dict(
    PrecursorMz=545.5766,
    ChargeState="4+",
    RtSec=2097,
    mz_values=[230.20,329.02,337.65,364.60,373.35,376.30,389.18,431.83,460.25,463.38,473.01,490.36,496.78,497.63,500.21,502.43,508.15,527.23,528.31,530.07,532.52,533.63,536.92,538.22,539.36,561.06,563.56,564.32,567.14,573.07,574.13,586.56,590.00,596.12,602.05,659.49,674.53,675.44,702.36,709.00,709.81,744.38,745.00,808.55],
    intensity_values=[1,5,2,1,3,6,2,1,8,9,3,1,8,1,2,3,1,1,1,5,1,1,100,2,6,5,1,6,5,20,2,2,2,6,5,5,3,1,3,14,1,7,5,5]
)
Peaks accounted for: 376.30 is y1 +K(+229.16) | 463.38 is y2 +S | 564.32 is y3 +T | 709.00 is b12++ | 744.38 is b13++ +A | 496.78 is b13+++ | 808.55 is b14++ +Q | 573.07 is b15+++ +T
Top hit: (+229.16)-ALVVHIHGGGFVAQTSK(+229.16)
Certainty: 99%
PTMs: a TMT 6/10/11-plex tag on the N-terminus and a TMT 6/10/11-plex tag on K17
Monoisotopic mass: 2178.2679 Da
Share of listed intensity explained: 28%
Cleavages seen: 5 of 16
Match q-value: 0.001
Source protein: Hormone-sensitive lipase (Lipe, P54310)
Protein positions: 343-359
Species: Mus musculus
Observed mass: 2178.277 Da

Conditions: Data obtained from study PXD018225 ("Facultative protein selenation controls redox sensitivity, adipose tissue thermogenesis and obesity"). The sample material stems from Mus musculus. Peptides were generated by digestion with trypsin. MS/MS on LTQ Orbitrap Velos, fragmentation by CID. Fragments were measured at unit resolution, so match them within 0.5 m/z.